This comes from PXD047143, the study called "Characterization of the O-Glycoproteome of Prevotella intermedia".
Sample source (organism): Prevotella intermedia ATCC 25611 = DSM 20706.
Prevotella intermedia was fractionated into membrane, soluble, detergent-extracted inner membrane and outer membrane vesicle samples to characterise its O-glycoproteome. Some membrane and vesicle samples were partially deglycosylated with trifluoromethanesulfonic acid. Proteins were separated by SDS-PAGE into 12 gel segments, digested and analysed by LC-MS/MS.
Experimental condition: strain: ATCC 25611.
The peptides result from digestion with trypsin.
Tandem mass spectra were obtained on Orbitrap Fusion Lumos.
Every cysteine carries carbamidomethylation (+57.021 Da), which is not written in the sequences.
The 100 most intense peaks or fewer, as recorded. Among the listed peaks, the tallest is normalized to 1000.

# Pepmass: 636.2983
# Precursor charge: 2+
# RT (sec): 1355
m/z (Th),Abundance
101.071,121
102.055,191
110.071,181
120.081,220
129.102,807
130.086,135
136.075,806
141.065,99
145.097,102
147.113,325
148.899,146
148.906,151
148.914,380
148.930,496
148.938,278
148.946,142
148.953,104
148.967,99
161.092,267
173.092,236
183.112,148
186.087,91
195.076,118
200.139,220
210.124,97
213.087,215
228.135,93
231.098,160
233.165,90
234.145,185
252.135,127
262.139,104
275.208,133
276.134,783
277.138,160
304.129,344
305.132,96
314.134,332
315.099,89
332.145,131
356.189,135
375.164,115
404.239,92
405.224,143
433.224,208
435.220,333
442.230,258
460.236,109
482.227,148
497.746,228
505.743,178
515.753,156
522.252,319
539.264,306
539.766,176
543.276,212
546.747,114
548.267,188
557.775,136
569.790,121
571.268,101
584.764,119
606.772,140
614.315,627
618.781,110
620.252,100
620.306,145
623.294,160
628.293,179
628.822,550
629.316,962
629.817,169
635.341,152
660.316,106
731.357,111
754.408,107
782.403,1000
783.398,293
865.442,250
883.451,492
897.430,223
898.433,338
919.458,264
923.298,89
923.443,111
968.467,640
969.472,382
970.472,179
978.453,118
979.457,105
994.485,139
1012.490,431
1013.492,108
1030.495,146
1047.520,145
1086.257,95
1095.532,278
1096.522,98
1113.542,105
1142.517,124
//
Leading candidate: (+26)-NYANSEEYKK
Confidence in the match: 40%
Ions assigned:
y1: 147.113
y2: 275.208
y7: 897.430
y8: 968.467
b1: 141.065
b2: 304.129
b3: 375.164
y1-18: 129.102
y1-17: 130.086
a2: 276.134
E immonium: 102.055
Y immonium: 136.075
a2 isotope: 277.138
b2 isotope: 305.132
y8 isotope: 969.472
y8 2nd isotope: 970.472